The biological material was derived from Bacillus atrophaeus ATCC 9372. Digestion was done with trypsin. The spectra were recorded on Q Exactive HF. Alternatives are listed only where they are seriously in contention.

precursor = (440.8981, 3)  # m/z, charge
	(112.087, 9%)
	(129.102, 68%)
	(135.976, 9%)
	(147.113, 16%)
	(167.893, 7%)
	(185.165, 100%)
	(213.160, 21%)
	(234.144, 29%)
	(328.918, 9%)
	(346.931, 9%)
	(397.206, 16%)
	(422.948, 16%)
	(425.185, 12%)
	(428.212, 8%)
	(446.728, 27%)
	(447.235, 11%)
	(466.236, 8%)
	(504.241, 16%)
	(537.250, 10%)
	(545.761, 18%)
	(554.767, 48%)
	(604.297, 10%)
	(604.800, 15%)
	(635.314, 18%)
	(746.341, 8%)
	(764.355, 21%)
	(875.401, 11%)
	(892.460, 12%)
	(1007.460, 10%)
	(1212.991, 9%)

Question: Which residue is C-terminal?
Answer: K = lysine.

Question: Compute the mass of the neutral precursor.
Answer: M = (m/z − 1.00728) × 3 = 1319.672 Da.

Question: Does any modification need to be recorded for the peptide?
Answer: None.

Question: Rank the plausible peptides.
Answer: LVTDKETHYSK [very high]

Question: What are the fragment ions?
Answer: y1-H2O 129.102, y1 147.113, a2 185.165, b2 213.160, y2 234.144, y3 397.206, y7++ 446.728, y8++ 504.241, y9-H2O++ 545.761, y9++ 554.767, y10++ 604.297, y10++ M+1 604.800, y5 635.314, y6-H2O 746.341, y6 764.355, y7 892.460

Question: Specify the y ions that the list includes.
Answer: y1, y2, y3, y5, y6, y7, y8, y9 and y10.